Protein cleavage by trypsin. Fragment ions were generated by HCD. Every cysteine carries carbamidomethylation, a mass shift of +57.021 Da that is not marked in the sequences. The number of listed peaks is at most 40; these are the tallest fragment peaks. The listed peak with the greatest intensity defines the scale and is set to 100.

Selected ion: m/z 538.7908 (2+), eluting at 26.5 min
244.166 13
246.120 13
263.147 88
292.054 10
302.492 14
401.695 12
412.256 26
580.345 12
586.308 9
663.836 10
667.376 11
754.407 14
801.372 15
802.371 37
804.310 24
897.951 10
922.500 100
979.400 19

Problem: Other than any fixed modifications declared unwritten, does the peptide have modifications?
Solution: No.

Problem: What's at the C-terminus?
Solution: The residue is lysine (K).

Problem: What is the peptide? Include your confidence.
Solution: GPPASSPAPAPK 99%

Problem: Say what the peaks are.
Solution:
| m/z | ion |
|---|---|
| 922.500 | y10 |
| 412.256 | y4 |
| 754.407 | y8 |
| 244.166 | y2 |
| 580.345 | y6 |
| 667.376 | y7 |

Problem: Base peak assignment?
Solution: The peak at m/z 922.500 is assigned to y10, which represents the last 10 residues (PASSPAPAPK), charge 1+.

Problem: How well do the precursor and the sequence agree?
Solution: Theoretical m/z 538.7904; mass error +0.8 ppm.